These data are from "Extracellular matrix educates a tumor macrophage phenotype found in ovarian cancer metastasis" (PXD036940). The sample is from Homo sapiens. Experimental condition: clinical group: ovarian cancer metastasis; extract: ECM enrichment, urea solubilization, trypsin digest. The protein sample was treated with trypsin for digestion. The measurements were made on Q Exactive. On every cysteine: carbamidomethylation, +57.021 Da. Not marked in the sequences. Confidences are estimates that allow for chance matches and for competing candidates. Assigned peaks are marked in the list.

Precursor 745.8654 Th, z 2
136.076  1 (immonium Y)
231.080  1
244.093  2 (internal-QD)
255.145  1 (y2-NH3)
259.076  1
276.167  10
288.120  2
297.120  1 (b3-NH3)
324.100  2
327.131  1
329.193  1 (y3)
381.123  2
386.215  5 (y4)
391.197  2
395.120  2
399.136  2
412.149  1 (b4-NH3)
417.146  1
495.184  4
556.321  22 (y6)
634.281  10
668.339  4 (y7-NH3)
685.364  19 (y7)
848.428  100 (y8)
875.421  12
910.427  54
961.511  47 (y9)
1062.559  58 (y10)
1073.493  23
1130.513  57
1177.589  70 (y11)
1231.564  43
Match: ANQDTIYEGIGGPR
How sure: 0.99
Modifications: none | Error: +0.1 ppm | Matched intensity: 59% | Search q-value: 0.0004 | Protein: Collagen alpha-1(V) chain (COL5A1, P20908) | Protein positions: 436-449 | Taxon: Homo sapiens | Peptide ends: one end was not made by the enzyme | Order not fixed by the main ion series: A1-Q3, G9-I10, G12-R14